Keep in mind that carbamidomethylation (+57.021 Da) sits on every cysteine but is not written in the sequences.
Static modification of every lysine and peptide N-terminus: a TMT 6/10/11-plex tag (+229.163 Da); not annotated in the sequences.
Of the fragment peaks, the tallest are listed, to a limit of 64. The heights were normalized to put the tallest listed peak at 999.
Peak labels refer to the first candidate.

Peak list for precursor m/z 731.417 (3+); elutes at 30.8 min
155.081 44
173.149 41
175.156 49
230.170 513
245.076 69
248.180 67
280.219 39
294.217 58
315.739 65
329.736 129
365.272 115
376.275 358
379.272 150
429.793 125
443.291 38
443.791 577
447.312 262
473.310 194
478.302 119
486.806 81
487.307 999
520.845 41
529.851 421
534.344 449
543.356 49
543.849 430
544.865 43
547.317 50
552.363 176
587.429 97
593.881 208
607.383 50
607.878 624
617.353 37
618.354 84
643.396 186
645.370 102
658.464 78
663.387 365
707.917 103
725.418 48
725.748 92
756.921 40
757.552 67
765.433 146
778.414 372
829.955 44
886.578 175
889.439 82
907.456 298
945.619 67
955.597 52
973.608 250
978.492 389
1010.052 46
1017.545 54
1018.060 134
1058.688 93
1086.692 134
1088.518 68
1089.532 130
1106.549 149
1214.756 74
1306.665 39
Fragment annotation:
* 376.275 = y1 +K
* 447.312 = y2 +A
* 534.344 = y3 +S
* 663.387 = y4 +E
* 778.414 = y5 +D
* 907.456 = y6 +E
* 978.492 = y7 +A
* 1106.549 = y8 +Q
* 1306.665 = y10 +SI
* 587.429 = b1 +K
* 294.217 = b1^2
* 658.464 = b2 +A
* 329.736 = b2^2
* 379.272 = b3^2 +V
* 886.578 = b4 +E
* 443.791 = b4^2
* 973.608 = b5 +S
* 487.307 = b5^2
* 1086.692 = b6 +I
* 543.849 = b6^2
* 1214.756 = b7 +Q
* 607.878 = b7^2
* 643.396 = b8^2 +A
* 707.917 = b9^2 +E
* 765.433 = b10^2 +D
* 829.955 = b11^2 +E
* 645.370 = y4-H2O
* 889.439 = y6-H2O
* 1089.532 = y8-NH3
* 955.597 = b5-H2O
* 478.302 = b5-H2O^2
* 756.921 = b10-NH3^2
* 945.619 = a5
* 725.418 = p-H2O^3
* 725.748 = p-NH3^3
* 245.076 = internal ED
* 230.170 = cleaved tag
Best match: KAVESIQAEDESAK [0.99]
Modifications: only the fixed ones
Share of listed intensity explained: 77%
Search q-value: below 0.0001
Protein match: E3 ubiquitin-protein transferase MAEA (MAEA, Q7L5Y9)
Residues: 84-97
Protein's organism: Homo sapiens
Precursor neutral mass: 2191.229 Da

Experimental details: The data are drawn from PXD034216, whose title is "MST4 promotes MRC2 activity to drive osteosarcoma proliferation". In terms of species, the sample is from Homo sapiens. Sample details: strain: SaOS-2; material: osteosarcoma cells; tmt mix: MST4 overexpression and empty vector control, three replicates each. The sample was digested using trypsin. MS/MS on Orbitrap Fusion, fragmentation by HCD.